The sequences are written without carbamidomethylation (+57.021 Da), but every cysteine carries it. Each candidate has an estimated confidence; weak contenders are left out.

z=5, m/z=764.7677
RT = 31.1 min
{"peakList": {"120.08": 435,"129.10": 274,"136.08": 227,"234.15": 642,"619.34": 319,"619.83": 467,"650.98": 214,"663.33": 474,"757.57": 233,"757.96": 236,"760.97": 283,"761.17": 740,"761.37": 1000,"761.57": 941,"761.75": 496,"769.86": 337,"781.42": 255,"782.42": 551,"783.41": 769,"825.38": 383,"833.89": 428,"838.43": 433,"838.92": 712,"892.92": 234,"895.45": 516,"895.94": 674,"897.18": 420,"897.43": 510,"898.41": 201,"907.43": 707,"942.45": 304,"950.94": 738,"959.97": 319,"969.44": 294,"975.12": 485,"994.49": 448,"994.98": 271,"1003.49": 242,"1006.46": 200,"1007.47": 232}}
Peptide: VVRPDSELGERPPEDNQSFQYDHEAFLGKEDSK via the M+1 peak, 90%
Modified residues: none | Order not fixed by the main ion series: V1-E7, G9-R11, P12-E14, Y21-E24, A25-L27, G28-D31, S32-K33
Peak annotations: y_2 234.15 | y_6 663.33 | y_13++ 769.86 | y_14++ 833.89 | y_15++ 907.43 | y_16++ 950.94 | y_25+++ 975.12 | b_7 783.41 | b_11++ 619.83 | b_14++ 781.42 | b_15++ 838.92 | b_16++ 895.94 | b_17++ 959.97 | b_18++ 1003.49 | b_24+++ 942.45 | y_1-H2O 129.10 | y_13-NH3++ 761.37 | y_14-NH3++ 825.38 | y_15-H2O++ 898.41 | y_17-NH3++ 1006.46 | b_18-H2O++ 994.49 | b_18-NH3++ 994.98 | precursor-H2O^5 760.97 | precursor-NH3^5 761.17 | imm(F) 120.08 | imm(Y) 136.08

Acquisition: Source species: Homo sapiens. Protein cleavage by trypsin. Fragmentation: HCD.